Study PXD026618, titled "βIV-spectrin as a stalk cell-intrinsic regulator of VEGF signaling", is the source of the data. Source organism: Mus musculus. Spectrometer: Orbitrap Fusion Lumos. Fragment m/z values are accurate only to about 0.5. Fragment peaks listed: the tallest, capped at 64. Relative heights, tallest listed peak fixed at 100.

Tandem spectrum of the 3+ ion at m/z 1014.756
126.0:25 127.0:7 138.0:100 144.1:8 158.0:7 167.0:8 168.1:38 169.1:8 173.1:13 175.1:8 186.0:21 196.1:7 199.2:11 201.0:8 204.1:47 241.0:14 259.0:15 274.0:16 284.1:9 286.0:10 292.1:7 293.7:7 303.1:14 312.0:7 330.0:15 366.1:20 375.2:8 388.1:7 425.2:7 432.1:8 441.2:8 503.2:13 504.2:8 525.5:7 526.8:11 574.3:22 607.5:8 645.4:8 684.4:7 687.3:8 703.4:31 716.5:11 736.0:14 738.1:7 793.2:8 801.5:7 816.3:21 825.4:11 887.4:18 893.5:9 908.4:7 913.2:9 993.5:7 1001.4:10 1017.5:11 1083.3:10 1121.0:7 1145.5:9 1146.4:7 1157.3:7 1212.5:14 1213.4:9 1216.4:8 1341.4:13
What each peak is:
| m/z | ion |
|---|---|
| 175.1 | y1 +R |
| 303.1 | y2 +Q |
| 432.1 | y3 +E |
| 503.2 | y4 +A |
| 574.3 | y5 +A |
| 703.4 | y6 +E |
| 816.3 | y7 +L |
| 887.4 | y8 +A |
| 1145.5 | y10 +EE |
| 738.1 | y13++ +EEA |
| 526.8 | b8++ |
| 158.0 | y1-NH3 |
| 286.0 | y2-NH3 |
| 284.1 | b5-H3PO4++ |
| 825.4 | b7-H3PO4 |
| 1212.5 | b10-H3PO4 |
| 736.0 | b12-H3PO4++ |
| 199.2 | a2 |
| 366.1 | a3 |
| 1146.4 | y10 13C |
| 1213.4 | b10-H3PO4 13C |
Peptide candidates:
1. ILS[+79.9663]DREEEEEEEEEAEEALEAAEQR: 99%
Modified residues: phosphorylation on S3
Elemental formula: C119H189N32O59P
Calculated monoisotopic mass: 3041.2510 Da
Explained intensity: 33%
Protein match: 1-phosphatidylinositol 4,5-bisphosphate phosphodiesterase delta-3 (Plcd3, Q8K2J0)
Position in protein: 490-514
Measured neutral mass: 3041.246 Da
Order taken from the database: I1-E8, E13-A15